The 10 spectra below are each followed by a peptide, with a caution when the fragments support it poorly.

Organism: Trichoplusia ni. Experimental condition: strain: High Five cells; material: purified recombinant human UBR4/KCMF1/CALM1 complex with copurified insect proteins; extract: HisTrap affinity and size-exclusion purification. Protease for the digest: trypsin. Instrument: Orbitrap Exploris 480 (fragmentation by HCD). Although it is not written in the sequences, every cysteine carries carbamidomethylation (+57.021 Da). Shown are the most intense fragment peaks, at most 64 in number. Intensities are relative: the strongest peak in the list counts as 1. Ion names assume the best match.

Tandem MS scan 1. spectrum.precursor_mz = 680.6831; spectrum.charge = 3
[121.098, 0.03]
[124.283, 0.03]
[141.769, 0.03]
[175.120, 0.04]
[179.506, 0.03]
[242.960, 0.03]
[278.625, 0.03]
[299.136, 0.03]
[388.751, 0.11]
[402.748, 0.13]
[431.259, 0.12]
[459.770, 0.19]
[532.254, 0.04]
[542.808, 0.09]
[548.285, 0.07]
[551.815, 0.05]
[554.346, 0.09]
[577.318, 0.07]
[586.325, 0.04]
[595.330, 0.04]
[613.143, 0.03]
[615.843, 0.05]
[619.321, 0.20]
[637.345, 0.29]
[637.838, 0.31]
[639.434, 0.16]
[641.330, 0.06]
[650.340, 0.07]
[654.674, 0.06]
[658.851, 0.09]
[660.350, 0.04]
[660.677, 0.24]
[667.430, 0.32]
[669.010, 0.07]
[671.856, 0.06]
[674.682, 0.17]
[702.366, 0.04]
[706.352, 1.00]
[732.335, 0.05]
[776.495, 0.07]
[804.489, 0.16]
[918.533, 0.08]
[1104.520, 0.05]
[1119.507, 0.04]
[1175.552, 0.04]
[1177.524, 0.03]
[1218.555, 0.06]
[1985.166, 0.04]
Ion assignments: no assignments
Top hit: no peptide assigned
Neutral mass: 2039.027 Da

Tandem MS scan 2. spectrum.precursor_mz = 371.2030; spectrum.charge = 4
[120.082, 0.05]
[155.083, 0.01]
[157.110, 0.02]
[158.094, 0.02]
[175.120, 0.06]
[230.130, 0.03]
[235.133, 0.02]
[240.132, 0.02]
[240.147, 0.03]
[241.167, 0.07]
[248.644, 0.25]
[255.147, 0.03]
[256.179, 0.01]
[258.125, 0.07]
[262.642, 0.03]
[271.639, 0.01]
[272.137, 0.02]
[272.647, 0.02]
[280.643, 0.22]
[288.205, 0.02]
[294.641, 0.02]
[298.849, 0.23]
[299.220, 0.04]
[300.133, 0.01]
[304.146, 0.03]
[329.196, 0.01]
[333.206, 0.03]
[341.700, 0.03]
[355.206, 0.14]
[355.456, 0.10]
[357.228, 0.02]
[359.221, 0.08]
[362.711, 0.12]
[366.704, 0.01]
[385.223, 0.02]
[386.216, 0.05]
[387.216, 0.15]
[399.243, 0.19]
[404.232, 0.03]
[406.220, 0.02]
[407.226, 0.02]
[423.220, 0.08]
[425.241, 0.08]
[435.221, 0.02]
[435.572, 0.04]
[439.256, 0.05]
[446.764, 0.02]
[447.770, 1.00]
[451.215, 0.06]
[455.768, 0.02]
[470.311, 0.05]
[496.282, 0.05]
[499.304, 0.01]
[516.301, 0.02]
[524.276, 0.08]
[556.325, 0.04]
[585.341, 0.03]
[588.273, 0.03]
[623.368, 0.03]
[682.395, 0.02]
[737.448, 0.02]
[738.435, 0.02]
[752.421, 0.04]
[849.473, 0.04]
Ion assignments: no assignments
Top hit: no peptide assigned
Neutral mass: 1480.783 Da

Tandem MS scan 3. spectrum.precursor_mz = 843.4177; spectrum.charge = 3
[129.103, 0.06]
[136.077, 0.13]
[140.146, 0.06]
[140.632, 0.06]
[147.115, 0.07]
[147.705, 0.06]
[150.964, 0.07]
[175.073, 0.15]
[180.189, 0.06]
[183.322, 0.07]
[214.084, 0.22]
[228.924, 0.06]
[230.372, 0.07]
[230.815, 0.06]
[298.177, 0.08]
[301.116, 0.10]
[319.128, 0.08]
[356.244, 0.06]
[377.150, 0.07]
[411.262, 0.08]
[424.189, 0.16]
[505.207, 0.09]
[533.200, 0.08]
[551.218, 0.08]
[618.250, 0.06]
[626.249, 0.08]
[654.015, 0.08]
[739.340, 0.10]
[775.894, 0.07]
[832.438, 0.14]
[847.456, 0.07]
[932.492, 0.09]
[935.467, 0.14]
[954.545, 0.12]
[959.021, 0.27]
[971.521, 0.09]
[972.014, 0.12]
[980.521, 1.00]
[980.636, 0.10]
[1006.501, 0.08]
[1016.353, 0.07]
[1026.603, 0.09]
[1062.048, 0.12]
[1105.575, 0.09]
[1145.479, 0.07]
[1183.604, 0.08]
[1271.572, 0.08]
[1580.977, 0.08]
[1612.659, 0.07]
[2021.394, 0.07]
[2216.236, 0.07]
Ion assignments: no assignments
Top hit: no peptide assigned
Neutral mass: 2527.231 Da

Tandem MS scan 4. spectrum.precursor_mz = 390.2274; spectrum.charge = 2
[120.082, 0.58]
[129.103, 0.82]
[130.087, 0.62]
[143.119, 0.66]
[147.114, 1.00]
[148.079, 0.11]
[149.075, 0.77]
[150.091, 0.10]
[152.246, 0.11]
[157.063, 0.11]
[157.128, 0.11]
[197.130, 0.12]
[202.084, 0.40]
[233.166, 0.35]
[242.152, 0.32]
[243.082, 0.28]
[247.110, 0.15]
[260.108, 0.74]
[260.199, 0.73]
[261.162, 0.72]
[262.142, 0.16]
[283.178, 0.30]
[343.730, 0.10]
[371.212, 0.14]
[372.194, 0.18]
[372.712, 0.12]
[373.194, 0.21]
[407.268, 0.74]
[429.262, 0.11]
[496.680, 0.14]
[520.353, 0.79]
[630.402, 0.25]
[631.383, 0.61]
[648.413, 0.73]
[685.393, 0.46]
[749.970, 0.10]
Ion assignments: no assignments
Top hit: unassigned
Neutral mass: 778.440 Da

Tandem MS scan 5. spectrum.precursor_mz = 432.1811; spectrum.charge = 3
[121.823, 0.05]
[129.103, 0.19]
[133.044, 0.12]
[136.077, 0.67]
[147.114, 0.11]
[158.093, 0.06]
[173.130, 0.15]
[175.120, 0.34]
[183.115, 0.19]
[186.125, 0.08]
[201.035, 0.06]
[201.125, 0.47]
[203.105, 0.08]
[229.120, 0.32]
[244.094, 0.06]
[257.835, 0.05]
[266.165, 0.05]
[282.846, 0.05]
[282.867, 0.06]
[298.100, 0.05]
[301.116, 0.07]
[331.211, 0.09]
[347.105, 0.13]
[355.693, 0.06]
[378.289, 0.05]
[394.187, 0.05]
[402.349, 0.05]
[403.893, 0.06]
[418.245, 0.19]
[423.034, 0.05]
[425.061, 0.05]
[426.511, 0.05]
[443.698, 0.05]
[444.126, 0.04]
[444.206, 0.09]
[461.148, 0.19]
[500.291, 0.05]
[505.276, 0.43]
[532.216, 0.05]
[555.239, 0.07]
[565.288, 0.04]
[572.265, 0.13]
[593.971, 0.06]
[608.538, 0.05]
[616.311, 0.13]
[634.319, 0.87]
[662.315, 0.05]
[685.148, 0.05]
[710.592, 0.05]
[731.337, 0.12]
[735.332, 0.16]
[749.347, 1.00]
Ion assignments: no assignments
Top hit: no reliable match
Neutral mass: 1293.521 Da

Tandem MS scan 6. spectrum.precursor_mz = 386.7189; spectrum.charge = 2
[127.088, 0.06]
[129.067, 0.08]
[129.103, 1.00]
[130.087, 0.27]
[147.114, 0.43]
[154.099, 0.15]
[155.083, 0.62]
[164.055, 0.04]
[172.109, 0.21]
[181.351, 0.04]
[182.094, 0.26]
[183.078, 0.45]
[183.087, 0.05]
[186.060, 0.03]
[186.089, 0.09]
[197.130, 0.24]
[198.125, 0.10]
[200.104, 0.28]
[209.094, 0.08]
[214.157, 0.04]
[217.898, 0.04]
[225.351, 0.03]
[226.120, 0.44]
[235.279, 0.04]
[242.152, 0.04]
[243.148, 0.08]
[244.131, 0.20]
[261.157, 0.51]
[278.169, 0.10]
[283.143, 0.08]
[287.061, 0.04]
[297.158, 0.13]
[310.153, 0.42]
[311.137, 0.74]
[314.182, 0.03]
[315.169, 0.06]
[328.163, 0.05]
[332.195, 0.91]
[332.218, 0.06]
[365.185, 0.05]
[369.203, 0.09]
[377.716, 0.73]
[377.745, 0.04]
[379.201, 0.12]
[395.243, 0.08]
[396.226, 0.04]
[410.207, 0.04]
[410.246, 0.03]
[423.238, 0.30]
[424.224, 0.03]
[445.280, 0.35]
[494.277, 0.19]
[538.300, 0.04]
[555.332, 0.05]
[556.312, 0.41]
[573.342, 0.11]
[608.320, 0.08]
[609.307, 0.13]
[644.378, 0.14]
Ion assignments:
147.114 y1
261.157 y2
332.195 y3
445.280 y4
573.342 y5
644.378 y6
200.104 b2
328.163 b3
129.103 y1-H2O
130.087 y1-NH3
243.148 y2-H2O
244.131 y2-NH3
315.169 y3-NH3
556.312 y5-NH3
314.182 y6-NH3 2+
182.094 b2-H2O
183.078 b2-NH3
310.153 b3-H2O
311.137 b3-NH3
423.238 b4-H2O
424.224 b4-NH3
494.277 b5-H2O
608.320 b6-H2O
609.307 b6-NH3
172.109 a2
377.716 prec-H2O 2+
186.089 AN internal
214.157 QI-CO internal
242.152 QI internal
Top hit: QAQIANK
Reliability: 0.98
Precursor mass error: -0.8 ppm; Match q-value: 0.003; Neutral mass: 771.423 Da

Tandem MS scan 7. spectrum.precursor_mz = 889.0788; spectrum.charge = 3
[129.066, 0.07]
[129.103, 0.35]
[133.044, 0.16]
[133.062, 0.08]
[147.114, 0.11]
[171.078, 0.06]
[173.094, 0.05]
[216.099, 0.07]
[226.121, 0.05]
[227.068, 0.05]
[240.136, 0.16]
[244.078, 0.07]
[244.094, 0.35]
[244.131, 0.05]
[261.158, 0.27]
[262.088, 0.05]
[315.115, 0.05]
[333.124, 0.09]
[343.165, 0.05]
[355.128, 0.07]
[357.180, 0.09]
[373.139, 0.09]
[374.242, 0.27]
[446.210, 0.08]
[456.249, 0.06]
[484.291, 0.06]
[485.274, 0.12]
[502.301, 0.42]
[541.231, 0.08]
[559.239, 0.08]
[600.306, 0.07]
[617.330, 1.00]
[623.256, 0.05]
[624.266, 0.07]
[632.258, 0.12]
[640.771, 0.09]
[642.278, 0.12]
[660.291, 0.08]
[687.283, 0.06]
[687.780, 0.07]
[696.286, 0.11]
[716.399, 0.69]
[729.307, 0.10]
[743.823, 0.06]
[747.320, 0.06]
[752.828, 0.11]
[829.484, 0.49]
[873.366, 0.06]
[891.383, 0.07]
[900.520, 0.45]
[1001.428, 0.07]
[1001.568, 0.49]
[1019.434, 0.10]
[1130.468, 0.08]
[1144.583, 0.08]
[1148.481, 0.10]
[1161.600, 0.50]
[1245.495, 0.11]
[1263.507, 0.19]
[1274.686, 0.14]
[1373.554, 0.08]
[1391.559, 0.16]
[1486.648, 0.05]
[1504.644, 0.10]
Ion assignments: no assignments
Top hit: none found
Neutral mass: 2664.215 Da

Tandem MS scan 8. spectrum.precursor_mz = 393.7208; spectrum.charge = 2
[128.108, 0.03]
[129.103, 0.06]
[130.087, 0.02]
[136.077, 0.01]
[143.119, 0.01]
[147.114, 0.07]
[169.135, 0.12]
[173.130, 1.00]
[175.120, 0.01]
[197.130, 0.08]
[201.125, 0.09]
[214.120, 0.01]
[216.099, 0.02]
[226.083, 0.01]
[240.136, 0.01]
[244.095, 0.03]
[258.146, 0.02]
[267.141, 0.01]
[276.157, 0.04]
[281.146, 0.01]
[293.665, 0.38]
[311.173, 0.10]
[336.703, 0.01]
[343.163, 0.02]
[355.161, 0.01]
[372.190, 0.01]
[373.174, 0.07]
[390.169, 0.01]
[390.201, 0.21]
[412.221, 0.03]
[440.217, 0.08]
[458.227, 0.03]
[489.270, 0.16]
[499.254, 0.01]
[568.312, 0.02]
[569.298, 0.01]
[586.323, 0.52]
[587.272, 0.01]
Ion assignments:
147.114 y1
276.157 y2
390.201 y3
489.270 y4
586.323 y5
293.665 y5 2+
201.125 b2
129.103 y1-H2O
130.087 y1-NH3
258.146 y2-H2O
372.190 y3-H2O
373.174 y3-NH3
568.312 y5-H2O
569.298 y5-NH3
173.130 a2
169.135 PV-CO internal
197.130 PV internal
214.120 VN internal
216.099 NE-CO internal
226.083 NE-H2O internal
244.095 NE internal
311.173 PVN internal
343.163 VNE internal
440.217 PVNE internal
Top hit: SLPVNEK
Reliability: 0.90
Precursor mass error: -1.6 ppm; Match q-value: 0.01; Neutral mass: 785.427 Da

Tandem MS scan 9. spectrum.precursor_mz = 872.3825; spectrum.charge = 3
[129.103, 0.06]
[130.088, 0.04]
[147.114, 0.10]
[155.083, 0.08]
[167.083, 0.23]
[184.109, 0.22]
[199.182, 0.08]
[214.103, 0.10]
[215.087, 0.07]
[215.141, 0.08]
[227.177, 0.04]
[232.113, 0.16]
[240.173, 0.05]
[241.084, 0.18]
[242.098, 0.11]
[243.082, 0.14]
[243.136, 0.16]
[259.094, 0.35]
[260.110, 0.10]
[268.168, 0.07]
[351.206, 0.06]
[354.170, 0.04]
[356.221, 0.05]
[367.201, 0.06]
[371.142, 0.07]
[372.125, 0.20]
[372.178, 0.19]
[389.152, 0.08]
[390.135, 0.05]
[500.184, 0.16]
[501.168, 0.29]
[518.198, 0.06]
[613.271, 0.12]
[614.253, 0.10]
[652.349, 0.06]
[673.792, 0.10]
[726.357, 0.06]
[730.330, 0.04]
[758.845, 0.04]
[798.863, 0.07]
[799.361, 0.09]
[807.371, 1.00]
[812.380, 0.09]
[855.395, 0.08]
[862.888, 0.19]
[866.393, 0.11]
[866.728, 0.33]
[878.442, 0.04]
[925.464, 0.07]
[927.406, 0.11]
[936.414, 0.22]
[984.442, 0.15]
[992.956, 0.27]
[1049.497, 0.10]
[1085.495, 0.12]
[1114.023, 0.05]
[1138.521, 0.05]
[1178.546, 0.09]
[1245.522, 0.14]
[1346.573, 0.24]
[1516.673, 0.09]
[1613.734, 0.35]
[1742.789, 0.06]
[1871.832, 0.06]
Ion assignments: no assignments
Top hit: unknown
Neutral mass: 2614.126 Da

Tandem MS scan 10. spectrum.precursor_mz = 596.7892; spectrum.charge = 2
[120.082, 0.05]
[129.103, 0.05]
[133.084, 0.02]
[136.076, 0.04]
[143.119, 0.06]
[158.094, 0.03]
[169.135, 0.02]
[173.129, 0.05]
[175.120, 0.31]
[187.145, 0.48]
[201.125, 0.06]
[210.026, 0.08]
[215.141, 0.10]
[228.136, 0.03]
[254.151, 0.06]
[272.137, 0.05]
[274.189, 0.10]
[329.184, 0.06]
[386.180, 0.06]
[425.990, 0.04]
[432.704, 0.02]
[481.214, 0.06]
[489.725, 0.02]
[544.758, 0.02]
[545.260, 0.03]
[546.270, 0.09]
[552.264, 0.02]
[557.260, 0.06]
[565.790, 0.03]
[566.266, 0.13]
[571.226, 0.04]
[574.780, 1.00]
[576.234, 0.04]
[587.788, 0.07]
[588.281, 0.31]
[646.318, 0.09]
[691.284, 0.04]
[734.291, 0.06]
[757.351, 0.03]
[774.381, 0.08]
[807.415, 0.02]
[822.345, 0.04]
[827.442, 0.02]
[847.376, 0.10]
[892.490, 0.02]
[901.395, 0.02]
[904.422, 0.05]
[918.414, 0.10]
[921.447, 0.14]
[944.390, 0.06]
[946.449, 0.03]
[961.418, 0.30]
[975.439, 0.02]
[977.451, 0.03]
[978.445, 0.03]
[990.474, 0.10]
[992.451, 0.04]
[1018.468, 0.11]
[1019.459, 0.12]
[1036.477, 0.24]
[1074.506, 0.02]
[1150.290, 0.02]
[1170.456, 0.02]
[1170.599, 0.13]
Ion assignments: no assignments
Top hit: unassigned
Neutral mass: 1191.564 Da